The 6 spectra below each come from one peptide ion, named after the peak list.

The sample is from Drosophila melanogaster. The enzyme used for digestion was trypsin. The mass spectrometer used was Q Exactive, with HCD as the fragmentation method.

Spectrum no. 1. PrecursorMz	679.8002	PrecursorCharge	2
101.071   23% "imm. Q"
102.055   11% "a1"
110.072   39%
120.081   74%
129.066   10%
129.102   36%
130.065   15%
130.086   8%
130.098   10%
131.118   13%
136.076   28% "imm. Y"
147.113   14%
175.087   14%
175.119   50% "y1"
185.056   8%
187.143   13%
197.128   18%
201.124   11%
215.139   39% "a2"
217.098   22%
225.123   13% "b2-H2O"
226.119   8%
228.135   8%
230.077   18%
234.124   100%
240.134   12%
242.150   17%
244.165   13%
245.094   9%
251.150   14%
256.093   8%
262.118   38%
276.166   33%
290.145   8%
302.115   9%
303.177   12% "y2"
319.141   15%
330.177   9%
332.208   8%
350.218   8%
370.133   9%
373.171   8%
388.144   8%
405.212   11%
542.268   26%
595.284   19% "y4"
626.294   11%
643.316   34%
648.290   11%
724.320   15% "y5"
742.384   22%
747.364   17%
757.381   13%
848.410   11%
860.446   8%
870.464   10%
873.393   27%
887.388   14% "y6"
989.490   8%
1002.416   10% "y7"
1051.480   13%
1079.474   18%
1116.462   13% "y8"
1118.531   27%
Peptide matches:
* ELNDYEYEQR (prob. 90%)
Precursor mass error: +5.3 ppm
Bond coverage: 7 of 9
Residues whose order the peaks leave open: E1-L2, Y7-E8

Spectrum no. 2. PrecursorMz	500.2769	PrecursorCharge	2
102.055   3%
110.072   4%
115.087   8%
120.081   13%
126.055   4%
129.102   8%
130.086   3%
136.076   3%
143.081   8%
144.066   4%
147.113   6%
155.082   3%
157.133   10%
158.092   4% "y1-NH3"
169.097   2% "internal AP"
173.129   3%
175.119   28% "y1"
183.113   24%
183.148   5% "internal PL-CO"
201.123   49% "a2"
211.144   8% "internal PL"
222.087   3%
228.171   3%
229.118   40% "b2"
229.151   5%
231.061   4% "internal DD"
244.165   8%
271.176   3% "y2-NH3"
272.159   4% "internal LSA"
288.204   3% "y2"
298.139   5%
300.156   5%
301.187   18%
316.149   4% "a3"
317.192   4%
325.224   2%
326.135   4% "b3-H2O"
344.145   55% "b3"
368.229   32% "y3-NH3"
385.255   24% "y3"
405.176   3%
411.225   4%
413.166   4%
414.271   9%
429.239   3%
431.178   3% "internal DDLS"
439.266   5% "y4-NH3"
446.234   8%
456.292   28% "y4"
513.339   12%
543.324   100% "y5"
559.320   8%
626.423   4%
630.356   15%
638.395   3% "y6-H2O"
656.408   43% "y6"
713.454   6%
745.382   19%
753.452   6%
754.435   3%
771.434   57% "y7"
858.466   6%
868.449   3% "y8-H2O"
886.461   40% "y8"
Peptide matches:
* LDDLSAPLR (prob. 99%)
Precursor mass error: -0.4 ppm
Bond coverage: 8 of 8
Residues whose order the peaks leave open: none

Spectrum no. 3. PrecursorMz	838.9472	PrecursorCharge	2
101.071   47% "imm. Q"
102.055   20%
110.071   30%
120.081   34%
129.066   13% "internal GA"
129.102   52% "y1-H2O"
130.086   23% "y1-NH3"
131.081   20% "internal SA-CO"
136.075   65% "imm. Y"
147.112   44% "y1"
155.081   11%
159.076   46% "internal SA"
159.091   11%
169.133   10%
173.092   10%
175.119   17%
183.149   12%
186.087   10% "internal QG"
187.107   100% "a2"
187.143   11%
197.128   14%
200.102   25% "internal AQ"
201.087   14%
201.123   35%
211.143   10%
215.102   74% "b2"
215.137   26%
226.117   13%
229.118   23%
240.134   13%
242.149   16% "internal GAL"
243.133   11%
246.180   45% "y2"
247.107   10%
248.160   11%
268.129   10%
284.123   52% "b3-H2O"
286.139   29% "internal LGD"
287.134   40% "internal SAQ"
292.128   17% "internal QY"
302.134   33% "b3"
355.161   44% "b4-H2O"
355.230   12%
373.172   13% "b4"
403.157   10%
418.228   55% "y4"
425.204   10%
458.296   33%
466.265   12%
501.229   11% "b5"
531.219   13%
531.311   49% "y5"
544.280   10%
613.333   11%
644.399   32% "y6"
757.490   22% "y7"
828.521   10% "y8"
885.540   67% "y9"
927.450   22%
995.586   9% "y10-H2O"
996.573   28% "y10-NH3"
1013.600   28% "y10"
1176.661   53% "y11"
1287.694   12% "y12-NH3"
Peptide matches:
* DVSAQYQGALLLGDVK (prob. 99%)
Precursor mass error: +1.0 ppm
Bond coverage: 13 of 15
Protein match: Coatomer subunit alpha (alphaCOP, O77285)
Location: 727-742
Residues whose order the peaks leave open: D1-V2, G13-D14

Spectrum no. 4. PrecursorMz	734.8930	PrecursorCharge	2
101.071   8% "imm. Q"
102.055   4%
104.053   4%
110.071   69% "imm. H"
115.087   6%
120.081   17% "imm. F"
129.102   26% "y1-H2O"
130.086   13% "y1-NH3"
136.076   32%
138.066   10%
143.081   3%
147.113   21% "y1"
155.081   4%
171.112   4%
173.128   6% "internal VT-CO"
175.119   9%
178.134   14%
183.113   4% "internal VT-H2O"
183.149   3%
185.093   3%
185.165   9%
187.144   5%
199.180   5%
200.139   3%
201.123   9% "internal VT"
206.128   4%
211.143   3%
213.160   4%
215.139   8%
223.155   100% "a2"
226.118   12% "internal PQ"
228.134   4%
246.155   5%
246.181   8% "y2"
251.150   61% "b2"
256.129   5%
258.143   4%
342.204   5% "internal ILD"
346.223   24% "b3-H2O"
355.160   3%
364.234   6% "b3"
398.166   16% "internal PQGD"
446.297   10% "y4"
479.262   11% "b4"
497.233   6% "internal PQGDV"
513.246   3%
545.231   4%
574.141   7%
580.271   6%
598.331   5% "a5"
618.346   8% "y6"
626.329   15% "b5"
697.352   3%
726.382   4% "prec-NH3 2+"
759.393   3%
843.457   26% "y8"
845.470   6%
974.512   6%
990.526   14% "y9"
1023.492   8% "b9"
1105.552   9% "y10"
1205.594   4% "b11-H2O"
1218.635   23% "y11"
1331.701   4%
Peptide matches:
* HILDFPQGDVTVK (prob. 99%)
Precursor mass error: -0.5 ppm
Bond coverage: 8 of 12
Protein match: LD20667p (Zir, Q9VPI9)
Location: 68-80
Residues whose order the peaks leave open: H1-I2, P6-Q7, G8-D9, V10-T11

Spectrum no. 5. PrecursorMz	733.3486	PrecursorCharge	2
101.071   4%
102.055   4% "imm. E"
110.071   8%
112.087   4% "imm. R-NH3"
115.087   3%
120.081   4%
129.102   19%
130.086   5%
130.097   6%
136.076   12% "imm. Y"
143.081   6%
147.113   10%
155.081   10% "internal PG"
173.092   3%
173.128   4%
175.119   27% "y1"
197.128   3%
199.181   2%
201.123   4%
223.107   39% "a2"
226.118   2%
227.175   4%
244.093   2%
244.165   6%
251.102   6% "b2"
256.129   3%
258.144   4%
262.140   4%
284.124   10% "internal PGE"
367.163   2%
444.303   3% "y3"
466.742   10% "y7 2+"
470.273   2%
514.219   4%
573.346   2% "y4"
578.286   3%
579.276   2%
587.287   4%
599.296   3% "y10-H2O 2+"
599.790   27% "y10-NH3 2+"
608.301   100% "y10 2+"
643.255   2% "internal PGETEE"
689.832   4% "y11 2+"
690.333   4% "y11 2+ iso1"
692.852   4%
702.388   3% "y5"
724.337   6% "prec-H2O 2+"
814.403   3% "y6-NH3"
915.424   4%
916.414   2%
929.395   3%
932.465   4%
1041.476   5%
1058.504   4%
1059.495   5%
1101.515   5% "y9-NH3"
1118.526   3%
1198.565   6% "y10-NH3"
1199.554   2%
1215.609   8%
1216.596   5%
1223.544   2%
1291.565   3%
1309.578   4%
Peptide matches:
* SYPGETEEELRR (prob. 99%)
Precursor mass error: -1.3 ppm
Bond coverage: 7 of 11
Residues whose order the peaks leave open: P3-E5, T6-E7, L10-R11

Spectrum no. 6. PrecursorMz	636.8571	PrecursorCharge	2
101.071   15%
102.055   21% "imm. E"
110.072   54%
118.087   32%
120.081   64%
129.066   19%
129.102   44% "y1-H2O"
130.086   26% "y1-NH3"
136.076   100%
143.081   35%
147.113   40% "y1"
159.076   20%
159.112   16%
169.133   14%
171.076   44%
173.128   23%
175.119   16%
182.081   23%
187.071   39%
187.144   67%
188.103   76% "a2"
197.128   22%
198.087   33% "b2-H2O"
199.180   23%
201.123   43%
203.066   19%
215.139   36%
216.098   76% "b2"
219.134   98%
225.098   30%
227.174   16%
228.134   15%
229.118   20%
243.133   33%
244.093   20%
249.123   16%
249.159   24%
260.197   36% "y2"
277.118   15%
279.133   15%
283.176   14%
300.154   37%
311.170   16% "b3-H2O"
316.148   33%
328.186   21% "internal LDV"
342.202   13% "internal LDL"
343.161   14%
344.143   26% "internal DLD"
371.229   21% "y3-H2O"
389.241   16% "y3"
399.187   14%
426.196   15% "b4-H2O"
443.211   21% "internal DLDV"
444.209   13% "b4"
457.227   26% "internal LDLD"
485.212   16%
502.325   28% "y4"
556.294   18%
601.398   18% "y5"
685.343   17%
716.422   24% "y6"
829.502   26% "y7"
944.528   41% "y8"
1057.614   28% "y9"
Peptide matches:
* NTLDLDVLEIK (prob. 99%)
Precursor mass error: +1.9 ppm
Bond coverage: 9 of 10
Residues whose order the peaks leave open: N1-T2